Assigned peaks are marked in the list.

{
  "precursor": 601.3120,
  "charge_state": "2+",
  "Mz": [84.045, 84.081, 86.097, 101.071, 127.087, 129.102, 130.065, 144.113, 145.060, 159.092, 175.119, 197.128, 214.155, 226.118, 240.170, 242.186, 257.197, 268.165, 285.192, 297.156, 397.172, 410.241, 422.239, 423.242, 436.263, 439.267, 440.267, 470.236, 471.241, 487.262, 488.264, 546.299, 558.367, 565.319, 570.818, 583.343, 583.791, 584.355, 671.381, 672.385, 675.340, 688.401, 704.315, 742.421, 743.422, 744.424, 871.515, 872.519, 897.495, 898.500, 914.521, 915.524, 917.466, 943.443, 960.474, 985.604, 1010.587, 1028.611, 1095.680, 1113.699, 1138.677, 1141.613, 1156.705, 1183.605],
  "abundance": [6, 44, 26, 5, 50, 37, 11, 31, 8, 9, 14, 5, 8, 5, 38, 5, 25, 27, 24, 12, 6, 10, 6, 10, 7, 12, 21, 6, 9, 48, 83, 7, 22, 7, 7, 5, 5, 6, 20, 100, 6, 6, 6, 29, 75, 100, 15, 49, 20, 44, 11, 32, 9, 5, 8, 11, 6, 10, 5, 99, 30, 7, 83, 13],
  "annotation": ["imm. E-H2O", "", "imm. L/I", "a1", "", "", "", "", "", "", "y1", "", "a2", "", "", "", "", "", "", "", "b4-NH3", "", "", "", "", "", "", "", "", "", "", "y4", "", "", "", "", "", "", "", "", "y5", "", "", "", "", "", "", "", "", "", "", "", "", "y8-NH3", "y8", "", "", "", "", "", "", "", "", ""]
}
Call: QLGDLEAK(+43.01)ER
Est. probability: 40%
Measured neutral mass: 1200.609 Da

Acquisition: This one is from Pseudomonas aeruginosa BWHPSA046. The protease here was trypsin. Spectra were acquired on Q Exactive Plus. Multiply charged fragments may be listed at their singly charged m/z, since the data were charge-deconvoluted.